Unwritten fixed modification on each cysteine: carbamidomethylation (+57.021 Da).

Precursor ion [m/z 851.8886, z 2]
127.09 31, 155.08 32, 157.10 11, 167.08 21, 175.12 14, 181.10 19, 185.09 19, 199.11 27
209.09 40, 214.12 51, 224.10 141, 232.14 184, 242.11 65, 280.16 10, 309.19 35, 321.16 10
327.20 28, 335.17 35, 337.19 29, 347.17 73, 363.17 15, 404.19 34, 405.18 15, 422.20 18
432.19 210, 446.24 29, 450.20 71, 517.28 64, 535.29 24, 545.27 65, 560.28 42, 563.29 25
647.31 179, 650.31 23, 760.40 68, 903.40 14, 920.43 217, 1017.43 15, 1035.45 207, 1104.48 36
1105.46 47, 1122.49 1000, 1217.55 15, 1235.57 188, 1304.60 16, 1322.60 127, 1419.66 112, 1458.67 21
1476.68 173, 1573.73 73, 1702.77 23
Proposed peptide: EPGPSISDCISNVDGR (99%)
Modifications: only the fixed ones | Elemental formula: C68H111N21O28S | Theoretical neutral mass: 1701.7628 Da | Bond coverage: 15 of 15 | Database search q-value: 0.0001 | Protein: Charged multivesicular body protein 5 (LOC113500418, A0A7E5W941) | Position in protein: 12-27 | Protein's organism: Trichoplusia ni | Observed mass: 1701.763 Da | Stretches of unproven order: none
Peak labels: 127.09 (int PG-CO); 155.08 (int PG); 157.10 (int PS-CO); 167.08 (int PS-H2O); 175.12 (y1); 185.09 (int PS); 199.11 (a2); 209.09 (b2-H2O); 214.12 (int NV); 224.10 (int GPS-H2O); 232.14 (y2); 242.11 (int GPS); 347.17 (y3); 363.17 (b4-H2O); 446.24 (y4); 450.20 (b5-H2O); 560.28 (y5); 563.29 (b6-H2O); 647.31 (y6); 650.31 (b7-H2O); 760.40 (y7); 903.40 (y8-NH3); 920.43 (y8); 1035.45 (y9); 1104.48 (y10-H2O); 1105.46 (y10-NH3); 1122.49 (y10); 1217.55 (y11-H2O); 1235.57 (y11); 1304.60 (y12-H2O); 1322.60 (y12); 1419.66 (y13); 1458.67 (y14-H2O); 1476.68 (y14); 1573.73 (y15); 1702.77 (precursor)

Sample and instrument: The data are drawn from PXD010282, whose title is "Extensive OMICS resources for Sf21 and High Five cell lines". Species in the dataset: Spodoptera frugiperda and Trichoplusia ni. Conditions of this sample: strain: High Five; material: cells; extract: tryptic peptides, high pH reversed-phase prefractionated; method: MaxQuant Andromeda peak list, HCD FTMS. The digest was prepared with trypsin. Where isotope peaks gave a fragment's charge, it was converted to its singly charged m/z.